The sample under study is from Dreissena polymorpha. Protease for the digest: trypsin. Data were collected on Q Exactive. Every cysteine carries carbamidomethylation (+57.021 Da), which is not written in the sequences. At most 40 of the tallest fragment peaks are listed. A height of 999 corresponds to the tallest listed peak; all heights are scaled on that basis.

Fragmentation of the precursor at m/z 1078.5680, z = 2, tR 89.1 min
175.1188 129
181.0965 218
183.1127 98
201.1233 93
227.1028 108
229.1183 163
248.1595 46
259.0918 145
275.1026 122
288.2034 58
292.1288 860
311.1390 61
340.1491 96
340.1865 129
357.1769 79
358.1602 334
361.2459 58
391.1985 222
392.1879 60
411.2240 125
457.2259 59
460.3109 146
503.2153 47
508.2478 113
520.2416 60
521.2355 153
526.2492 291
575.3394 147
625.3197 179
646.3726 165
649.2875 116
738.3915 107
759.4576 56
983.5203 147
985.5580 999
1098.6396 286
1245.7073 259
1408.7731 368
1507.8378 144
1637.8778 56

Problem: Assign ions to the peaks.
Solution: 248.1595: y2 +TK; 361.2459: y3 +L; 460.3109: y4 +V; 575.3394: y5 +D; 646.3726: y6 +A; 759.4576: y7 +I; 985.5580: y9 +PE; 1098.6396: y10 +L; 1245.7073: y11 +F; 1408.7731: y12 +Y; 1507.8378: y13 +V; 292.1288: b2 +YQ; 391.1985: b3 +V; 520.2416: b4 +E; 649.2875: b5 +E; 275.1026: b2-NH3; 503.2153: b4-NH3; 201.1233: VE-CO internal; 227.1028: PE internal; 229.1183: VE internal; 259.0918: EE internal; 311.1390: YF internal; 340.1491: VEE-H2O internal; 340.1865: LPE internal; 357.1769: QVE internal; 358.1602: VEE internal; 411.2240: PEIA internal; 457.2259: VEEV internal; 526.2492: PEIAD internal; 625.3197: PEIADV internal

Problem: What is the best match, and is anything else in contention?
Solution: YQVEEVYFLPEIADVLTK
Chance of being right: 0.90

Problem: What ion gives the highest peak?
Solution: The ion y9 gives the peak at m/z 985.5580; it corresponds to the last 9 residues (PEIADVLTK), charge 1+.

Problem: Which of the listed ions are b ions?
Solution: b2, b3, b4 and b5.